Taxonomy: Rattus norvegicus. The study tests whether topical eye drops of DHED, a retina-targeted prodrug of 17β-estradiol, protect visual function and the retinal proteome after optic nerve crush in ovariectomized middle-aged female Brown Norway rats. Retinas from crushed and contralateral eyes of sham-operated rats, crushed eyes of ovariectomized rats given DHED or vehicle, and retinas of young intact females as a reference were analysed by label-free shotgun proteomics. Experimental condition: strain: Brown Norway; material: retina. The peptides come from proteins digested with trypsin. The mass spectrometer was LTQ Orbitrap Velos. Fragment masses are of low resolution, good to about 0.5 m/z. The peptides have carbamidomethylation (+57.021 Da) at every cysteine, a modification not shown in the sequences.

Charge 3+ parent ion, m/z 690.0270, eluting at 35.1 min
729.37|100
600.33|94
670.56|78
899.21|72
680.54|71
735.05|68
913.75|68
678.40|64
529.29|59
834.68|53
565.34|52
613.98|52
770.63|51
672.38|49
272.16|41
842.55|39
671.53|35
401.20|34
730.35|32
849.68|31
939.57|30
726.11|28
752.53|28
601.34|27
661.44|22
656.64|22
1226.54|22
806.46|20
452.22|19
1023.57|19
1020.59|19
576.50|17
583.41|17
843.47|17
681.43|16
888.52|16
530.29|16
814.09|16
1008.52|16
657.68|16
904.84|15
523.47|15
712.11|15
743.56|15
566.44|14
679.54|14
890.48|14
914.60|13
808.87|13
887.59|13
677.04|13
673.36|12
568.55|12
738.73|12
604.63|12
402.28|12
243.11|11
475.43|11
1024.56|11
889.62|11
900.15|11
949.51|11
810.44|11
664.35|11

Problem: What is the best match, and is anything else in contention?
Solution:
#1 LEQAVRLETGELEAQEPR | 99%

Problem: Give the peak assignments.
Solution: 729.37 y6 | 600.33 y5 | 670.56 b12^2 | 899.21 b16^2 | 735.05 b13^2 | 913.75 y16^2 | 529.29 y4 | 834.68 b15^2 | 565.34 y10^2 | 613.98 b11^2 | 770.63 b14^2 | 272.16 y2 | 842.55 y7 | 401.20 y3 | 730.35 y6+i | 849.68 y15^2 | 939.57 b8 | 726.11 b13-H2O^2 | 601.34 y5+i | 661.44 b12-H2O^2 | 1226.54 b11 | 1023.57 b9-NH3 | 843.47 y7+i | 530.29 y4+i | 814.09 y14^2 | 402.28 y3+i | 243.11 b2 | 1024.56 b9-NH3+i | 810.44 b7

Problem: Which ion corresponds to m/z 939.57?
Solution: Assignment for m/z 939.57: b8, i.e. the first 8 residues (LEQAVRLE), charge 1+.

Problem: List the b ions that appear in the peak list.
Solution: b2, b7, b8, b11, b12, b13, b14, b15 and b16.

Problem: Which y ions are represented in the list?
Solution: y2, y3, y4, y5, y6, y7, y10, y14, y15 and y16.

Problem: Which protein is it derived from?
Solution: Ciliary rootlet coiled-coil, rootletin (Crocc, A0A8I5ZN13), residues 120 to 137.